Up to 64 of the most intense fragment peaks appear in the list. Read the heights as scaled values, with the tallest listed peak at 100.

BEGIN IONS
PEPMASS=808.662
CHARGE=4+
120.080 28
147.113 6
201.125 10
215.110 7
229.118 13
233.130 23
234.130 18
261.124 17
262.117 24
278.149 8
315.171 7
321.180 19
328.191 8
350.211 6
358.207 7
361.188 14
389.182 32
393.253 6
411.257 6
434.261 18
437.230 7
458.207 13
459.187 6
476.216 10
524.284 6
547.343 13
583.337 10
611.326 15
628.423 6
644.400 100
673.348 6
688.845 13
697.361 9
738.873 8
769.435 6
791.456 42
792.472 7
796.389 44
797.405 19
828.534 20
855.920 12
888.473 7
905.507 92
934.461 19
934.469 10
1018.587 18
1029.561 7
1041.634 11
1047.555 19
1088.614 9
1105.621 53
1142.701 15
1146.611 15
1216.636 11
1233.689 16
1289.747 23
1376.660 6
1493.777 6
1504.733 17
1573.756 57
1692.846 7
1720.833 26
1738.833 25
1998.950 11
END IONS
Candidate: FNVLHWHIVDDQSFPYQSINFPLLSSK (99%)
Modifications: none
Formula: C153H219N37O41
Explained intensity: 78%
Bonds covered: 21 of 26
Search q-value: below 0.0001
Organism: Sus scrofa
Observed mass: 3230.619 Da
Fragment matches: {"147.113": "y1", "321.180": "y3", "434.261": "y4", "547.343": "y5", "644.400": "y6", "791.456": "y7", "905.507": "y8", "1018.587": "y9", "1105.621": "y10", "1233.689": "y11", "1493.777": "y13", "262.117": "b2", "361.188": "b3", "611.326": "b5", "797.405": "b6", "934.469": "b7", "1047.555": "b8", "524.284": "b8^2", "1146.611": "b9", "1376.660": "b11", "688.845": "b11^2", "1504.733": "b12", "796.389": "b13^2", "1738.833": "b14", "1998.950": "b16", "888.473": "y8-NH3", "1088.614": "y10-NH3", "1216.636": "y11-NH3", "1029.561": "b8-H2O", "1573.756": "b13-H2O", "1720.833": "b14-H2O", "583.337": "a5", "201.125": "internal-SI", "233.130": "internal-PY-CO", "261.124": "internal-PY", "389.182": "internal-PYQ", "411.257": "internal-PLLS", "437.230": "internal-LHW", "476.216": "internal-PYQS", "120.080": "immonium F"}

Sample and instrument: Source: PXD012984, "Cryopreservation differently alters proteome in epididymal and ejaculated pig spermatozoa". Origin (species): Sus scrofa domesticus. The peptides result from digestion with trypsin. MS instrument: TripleTOF 5600.